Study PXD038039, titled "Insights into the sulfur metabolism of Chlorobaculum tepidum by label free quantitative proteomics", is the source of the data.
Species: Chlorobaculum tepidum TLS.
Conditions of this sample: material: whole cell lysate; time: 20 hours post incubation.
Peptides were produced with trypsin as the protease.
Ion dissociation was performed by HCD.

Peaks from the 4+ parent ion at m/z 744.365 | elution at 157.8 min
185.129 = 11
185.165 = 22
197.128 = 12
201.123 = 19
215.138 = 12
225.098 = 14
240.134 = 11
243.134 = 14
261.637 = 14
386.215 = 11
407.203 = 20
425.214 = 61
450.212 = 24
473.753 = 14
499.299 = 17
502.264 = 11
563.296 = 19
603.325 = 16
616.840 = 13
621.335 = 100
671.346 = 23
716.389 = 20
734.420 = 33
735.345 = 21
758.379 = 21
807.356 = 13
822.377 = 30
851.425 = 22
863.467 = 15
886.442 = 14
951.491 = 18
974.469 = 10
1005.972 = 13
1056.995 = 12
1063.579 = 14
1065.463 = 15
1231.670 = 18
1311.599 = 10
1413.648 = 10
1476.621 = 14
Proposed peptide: HSTVPVIETGAGIVHTYFDQSGDLAM(ox)GR
Reliability: firm, 99%
Competing matches: n/a
Modifications: oxidation on M26; Monoisotopic mass: 2973.4291 Da; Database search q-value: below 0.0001; Protein: Gamma-glutamyl phosphate reductase (proA, Q8KCE9); Position in protein: 213-240; Observed mass: 2973.431 Da
Explained peaks:
- 450.212: y4
- 563.296: y5
- 735.345: y7
- 822.377: y8
- 1065.463: y10
- 807.356: y14^2+
- 1005.972: y19^2+
- 225.098: b2
- 425.214: b4
- 261.637: b5^2+
- 621.335: b6
- 734.420: b7
- 863.467: b8
- 386.215: y4-64
- 499.299: y5-64
- 671.346: y7-64
- 758.379: y8-64
- 886.442: y9-64
- 1311.599: y12-64
- 407.203: b4-18
- 603.325: b6-18
- 473.753: b9-18^2+
- 502.264: b10-18^2+
- 185.129: internal LA
- 197.128: internal VP
- 201.123: internal TV
- 215.138: internal IE-28
- 243.134: internal IE